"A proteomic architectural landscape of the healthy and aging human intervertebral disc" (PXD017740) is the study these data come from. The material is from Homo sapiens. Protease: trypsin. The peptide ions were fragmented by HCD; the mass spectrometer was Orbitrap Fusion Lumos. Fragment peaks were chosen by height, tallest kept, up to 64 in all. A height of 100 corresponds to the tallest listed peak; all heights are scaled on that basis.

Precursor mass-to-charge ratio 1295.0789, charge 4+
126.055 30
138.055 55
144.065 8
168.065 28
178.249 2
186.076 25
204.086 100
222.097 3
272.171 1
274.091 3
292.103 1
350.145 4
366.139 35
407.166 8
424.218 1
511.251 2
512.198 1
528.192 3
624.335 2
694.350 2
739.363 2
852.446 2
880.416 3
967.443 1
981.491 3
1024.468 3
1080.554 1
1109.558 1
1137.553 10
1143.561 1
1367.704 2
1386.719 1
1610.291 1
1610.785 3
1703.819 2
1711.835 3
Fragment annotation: 138.055 -> oxonium HexNAc fragment | 144.065 -> oxonium HexNAc fragment | 168.065 -> oxonium HexNAc-2H2O | 186.076 -> oxonium HexNAc-H2O | 204.086 -> oxonium HexNAc | 366.139 -> oxonium HexHexNAc | 424.218 -> y3 | 511.251 -> y4 | 512.198 -> oxonium HexHexNAcFuc | 528.192 -> oxonium Hex2HexNAc | 624.335 -> y5 | 694.350 -> b6 | 739.363 -> y6 | 852.446 -> y7 | 880.416 -> b8 | 967.443 -> b9 | 981.491 -> y8 | 1024.468 -> b10 | 1080.554 -> y9 | 1109.558 -> a11 | 1137.553 -> b11 | 1367.704 -> y12 | 1610.291 -> Y0(2+) | 1610.785 -> Y0(2+) iso1 | 1711.835 -> Y1(2+)
Peptide call: LSHNELADSGIPGNSFNVSSLVELDLSYNK plus an N-glycan near 1956 Da; its composition is open, taking the precursor as the M+2 isotope peak
Confidence: 0.90
Precursor neutral mass: 5176.286 Da